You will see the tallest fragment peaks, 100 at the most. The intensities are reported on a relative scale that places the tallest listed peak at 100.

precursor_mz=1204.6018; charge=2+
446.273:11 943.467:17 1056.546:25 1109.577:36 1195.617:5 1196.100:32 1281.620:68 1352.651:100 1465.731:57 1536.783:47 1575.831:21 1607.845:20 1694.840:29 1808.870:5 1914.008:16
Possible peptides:
- VKGEWNSAAIAGDMAANLYGLTR	90%
Modified residues: none; Molecular formula: C105H166N30O33S; Calculated monoisotopic mass: 2407.1954 Da; Precursor error: -2.6 ppm; Cleavages seen: 9 of 22; Taxon: Pseudomonas putida
Marked peaks: [(446.273, "y4"), (1109.577, "y10"), (1281.620, "y12"), (1352.651, "y13"), (1465.731, "y14"), (1536.783, "y15"), (1607.845, "y16"), (1694.840, "y17"), (1808.870, "y18"), (943.467, "b9"), (1056.546, "b10"), (1195.617, "precursor-18(2+)"), (1196.100, "precursor-17(2+)")]

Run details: The sample originates from Pseudomonas putida KT2440. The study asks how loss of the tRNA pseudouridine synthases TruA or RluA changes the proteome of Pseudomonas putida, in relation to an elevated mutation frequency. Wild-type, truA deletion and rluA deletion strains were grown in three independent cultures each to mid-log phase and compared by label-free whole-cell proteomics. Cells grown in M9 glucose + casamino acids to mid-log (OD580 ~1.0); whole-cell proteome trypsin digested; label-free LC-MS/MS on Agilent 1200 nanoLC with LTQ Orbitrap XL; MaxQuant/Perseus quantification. Sample conditions: strain: PaW85 (KT2440 isogenic); material: whole cells; genotype: rluA deletion; medium: M9 glucose + casamino acids; time: mid-log phase. Enzyme used for proteolysis: trypsin. Instrument for these spectra: LTQ Orbitrap XL.